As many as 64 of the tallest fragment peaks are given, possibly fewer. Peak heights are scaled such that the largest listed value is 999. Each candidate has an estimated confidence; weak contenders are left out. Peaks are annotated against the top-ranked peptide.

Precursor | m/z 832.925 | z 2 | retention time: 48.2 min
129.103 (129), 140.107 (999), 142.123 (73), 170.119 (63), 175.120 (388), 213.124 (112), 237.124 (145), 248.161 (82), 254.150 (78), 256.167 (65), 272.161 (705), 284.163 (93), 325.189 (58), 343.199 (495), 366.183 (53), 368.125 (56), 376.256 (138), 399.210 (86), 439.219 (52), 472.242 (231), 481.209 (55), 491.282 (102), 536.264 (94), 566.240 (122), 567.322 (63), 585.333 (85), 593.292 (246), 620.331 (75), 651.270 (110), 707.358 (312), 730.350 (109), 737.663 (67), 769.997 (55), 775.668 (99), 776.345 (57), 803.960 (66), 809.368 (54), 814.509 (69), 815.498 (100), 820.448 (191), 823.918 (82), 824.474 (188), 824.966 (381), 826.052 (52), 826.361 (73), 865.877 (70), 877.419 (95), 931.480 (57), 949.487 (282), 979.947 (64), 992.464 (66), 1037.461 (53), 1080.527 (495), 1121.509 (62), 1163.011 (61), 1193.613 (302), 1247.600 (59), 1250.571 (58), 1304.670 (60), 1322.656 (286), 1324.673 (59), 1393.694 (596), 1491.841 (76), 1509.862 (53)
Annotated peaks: y1-H2O = 129.103, y2 = 248.161, b2-H2O = 254.150, K(+56.03)A internal = 256.167, b2 = 272.161, b3-H2O = 325.189, b3 = 343.199, y3 = 376.256, b4 = 472.242, y4 = 491.282, y5 = 620.331, y6 = 707.358, y7 = 820.448, parent-H2O++ = 823.918, y8-H2O = 931.480, y8 = 949.487, y9 = 1080.527, y10 = 1193.613, y11 = 1322.656, y12 = 1393.694
Best hit: SK(+56.03)AELMEISEDKTK (90%)
PTMs: propionylation on K2
Monoisotopic mass: 1663.8339 Da
Backbone bonds with an ion: 11 of 13

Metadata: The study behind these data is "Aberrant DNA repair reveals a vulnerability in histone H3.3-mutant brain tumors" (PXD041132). Source species: Homo sapiens. Recorded for this sample: strain: U2OS; material: cells (histone gel bands from total extract). The peptides result from digestion with trypsin. These are HCD spectra acquired on Q Exactive HF.